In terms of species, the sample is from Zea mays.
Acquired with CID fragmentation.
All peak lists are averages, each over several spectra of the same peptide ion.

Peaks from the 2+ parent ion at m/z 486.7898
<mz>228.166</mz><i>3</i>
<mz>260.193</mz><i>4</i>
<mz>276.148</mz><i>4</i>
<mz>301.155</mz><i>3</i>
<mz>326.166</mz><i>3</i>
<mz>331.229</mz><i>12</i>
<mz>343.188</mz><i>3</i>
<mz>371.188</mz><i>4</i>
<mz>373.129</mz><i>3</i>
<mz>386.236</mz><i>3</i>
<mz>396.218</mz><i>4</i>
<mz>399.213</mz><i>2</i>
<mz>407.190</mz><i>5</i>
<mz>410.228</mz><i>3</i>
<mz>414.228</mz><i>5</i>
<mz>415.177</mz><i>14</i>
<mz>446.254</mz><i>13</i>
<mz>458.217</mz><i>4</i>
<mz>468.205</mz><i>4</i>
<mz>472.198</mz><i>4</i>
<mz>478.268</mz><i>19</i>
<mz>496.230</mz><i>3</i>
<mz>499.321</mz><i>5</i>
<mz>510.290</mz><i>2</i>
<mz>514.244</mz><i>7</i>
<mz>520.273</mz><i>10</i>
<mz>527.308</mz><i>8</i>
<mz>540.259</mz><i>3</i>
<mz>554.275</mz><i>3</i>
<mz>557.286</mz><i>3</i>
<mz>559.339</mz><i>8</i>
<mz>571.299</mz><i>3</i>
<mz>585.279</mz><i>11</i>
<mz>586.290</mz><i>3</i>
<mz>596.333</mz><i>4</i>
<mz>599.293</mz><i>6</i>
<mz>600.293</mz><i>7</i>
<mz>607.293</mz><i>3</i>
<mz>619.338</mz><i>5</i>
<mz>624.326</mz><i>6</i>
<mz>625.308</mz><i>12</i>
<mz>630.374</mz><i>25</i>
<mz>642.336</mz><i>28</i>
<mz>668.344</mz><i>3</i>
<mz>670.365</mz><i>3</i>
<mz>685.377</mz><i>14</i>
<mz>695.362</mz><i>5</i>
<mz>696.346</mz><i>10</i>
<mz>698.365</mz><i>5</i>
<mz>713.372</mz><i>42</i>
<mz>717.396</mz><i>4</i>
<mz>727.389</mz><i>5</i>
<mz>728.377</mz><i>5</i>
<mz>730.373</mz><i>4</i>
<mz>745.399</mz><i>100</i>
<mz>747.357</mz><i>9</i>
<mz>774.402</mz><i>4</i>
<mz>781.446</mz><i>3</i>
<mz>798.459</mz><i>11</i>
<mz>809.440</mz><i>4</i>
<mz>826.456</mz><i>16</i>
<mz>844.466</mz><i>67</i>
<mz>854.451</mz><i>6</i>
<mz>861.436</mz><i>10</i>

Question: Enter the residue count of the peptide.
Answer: Peptide length = 9 residues.

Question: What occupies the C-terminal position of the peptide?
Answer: Lysine, K.

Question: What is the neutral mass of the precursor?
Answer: With 1.00728 as the proton mass, (m/z − 1.00728) × 2 = 971.565 Da.

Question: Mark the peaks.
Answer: 260.193 [y2+ +IK], 331.229 [y3+ +A], 446.254 [y4+ +D], 559.339 [y5+ +L], 630.374 [y6+ +A], 745.399 [y7+ +D], 844.466 [y8+ +V], 228.166 [b2+ +KV], 343.188 [b3+ +D], 414.228 [b4+ +A], 527.308 [b5+ +L], 642.336 [b6+ +D], 713.372 [b7+ +A], 826.456 [b8+ +I], 727.389 [y7-H2O+], 728.377 [y7-NH3+], 326.166 [b3-NH3+], 396.218 [b4-H2O+], 510.290 [b5-NH3+], 624.326 [b6-H2O+], 625.308 [b6-NH3+], 695.362 [b7-H2O+], 696.346 [b7-NH3+], 386.236 [a4+], 499.321 [a5+], 685.377 [a7+], 798.459 [a8+], 478.268 [parent-NH3++], 371.188 [int. ALDA], 399.213 [int. VDAL], 415.177 [int. DALD]

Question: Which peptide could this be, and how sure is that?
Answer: KVDALDAIK
Certainty: very high, 99%
Lower-ranked matches: none found

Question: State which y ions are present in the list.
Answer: y2, y3, y4, y5, y6, y7 and y8.

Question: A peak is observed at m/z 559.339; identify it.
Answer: That's y5+ at m/z 559.339, in other words the last 5 residues (LDAIK), charge 1+.

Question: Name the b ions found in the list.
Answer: b2, b3, b4, b5, b6, b7 and b8.

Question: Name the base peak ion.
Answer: What appears at m/z 745.399 is y7+, namely the last 7 residues (DALDAIK), charge 1+.